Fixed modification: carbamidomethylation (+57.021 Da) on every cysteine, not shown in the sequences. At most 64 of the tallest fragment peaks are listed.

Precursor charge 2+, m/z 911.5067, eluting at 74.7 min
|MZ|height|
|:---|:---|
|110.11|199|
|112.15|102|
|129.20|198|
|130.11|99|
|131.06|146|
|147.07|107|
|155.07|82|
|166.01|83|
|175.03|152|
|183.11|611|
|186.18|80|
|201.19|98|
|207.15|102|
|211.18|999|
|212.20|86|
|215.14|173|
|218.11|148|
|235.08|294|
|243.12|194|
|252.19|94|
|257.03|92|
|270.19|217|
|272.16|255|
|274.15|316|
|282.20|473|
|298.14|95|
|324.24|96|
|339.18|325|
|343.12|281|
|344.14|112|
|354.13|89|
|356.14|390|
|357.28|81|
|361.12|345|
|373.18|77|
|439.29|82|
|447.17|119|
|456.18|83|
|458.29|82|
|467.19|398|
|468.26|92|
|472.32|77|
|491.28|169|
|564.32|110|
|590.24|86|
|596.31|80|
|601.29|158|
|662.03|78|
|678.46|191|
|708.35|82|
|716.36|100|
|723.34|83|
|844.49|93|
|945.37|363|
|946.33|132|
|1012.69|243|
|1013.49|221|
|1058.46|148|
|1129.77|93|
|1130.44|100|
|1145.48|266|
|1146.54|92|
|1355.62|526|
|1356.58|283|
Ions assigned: {"a1": 112.15, "y1": 175.03, "a2": 183.11, "b2": 211.18, "y2-NH3": 257.03, "y2": 274.15, "b3": 282.20, "b4": 339.18, "y3-NH3": 356.14, "y3-NH3 M+1": 357.28, "y3": 373.18, "a5": 439.29, "b5": 467.19, "b5 M+1": 468.26, "y4": 472.32, "b6": 564.32, "y5": 601.29, "y12(2+)": 678.46, "y6": 716.36, "y7": 844.49, "y8": 945.37, "y8 M+1": 946.33, "y9": 1058.46, "y10": 1145.48, "y10 M+1": 1146.54, "y12": 1355.62, "y12 M+1": 1356.58}
What it could be:
1. (+26.02)-IAAGQPLSITQDEVVVR: highly likely, 90%
Modified residues: an acetaldehyde adduct on the N-terminus; Monoisotopic mass: 1820.9996 Da; Backbone bonds with an ion: 15 of 16; Stretches of unproven order: I1-A2

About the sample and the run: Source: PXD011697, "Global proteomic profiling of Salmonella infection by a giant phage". Source species: Salmonella phage SPN3US. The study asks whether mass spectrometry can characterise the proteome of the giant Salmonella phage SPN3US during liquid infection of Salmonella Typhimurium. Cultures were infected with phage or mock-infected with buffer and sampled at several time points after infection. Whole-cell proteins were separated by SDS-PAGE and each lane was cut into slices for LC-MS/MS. The sample: material: cells; medium: M9CA medium with glucose. The digestion used trypsin. Acquisition was done on Orbitrap Fusion Lumos. Fragment tolerance: 0.5 m/z.